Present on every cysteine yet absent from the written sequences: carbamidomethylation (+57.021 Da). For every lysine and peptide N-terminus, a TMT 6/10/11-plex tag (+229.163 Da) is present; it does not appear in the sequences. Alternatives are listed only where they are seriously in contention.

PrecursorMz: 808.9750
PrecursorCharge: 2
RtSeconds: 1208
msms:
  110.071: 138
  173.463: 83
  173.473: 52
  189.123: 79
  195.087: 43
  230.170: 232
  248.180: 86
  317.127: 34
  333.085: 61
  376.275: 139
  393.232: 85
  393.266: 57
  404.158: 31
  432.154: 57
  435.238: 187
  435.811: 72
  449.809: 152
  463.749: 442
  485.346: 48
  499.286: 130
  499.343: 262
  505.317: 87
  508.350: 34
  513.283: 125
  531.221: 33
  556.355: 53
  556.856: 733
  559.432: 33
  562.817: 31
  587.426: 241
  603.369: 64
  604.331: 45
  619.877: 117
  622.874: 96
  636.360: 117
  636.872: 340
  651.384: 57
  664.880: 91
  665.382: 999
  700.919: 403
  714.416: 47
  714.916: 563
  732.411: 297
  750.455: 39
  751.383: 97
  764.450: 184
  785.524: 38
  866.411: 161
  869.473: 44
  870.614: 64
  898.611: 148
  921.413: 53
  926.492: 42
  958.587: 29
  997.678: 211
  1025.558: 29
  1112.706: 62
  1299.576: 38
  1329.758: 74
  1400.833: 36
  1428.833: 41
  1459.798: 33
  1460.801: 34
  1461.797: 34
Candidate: KPTIVDCGVVA - confident, 99%
Modified residues: only the fixed ones; Monoisotopic mass: 1615.9373 Da; Precursor error: -1.2 ppm; Explained intensity: 52%; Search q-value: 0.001; Source protein: Peptidyl-prolyl cis-trans isomerase (CTHT_0055370, G0SBZ8); Precursor neutral mass: 1615.935 Da; Stretches of unproven order: P2-T3
Ion assignments: 189.123 is y2 | 230.170 is cleaved tag | 317.127 is internal CGV | 333.085 is internal DCG | 432.154 is internal VDCG | 499.343 is b5^2 | 556.856 is b6^2 | 559.432 is a1 | 587.426 is b1 | 636.872 is b7^2 | 665.382 is b8^2 | 714.916 is b9^2 | 764.450 is b10^2 | 785.524 is b3 | 870.614 is a4 | 898.611 is b4 | 997.678 is b5 | 1112.706 is b6 | 1329.758 is b8 | 1400.833 is a9 | 1428.833 is b9

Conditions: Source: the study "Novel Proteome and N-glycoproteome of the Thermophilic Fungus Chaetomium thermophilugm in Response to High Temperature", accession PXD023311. The sample comes from Thermochaetoides thermophila. The protease used was trypsin. MS/MS on Q Exactive Plus, fragmentation by HCD.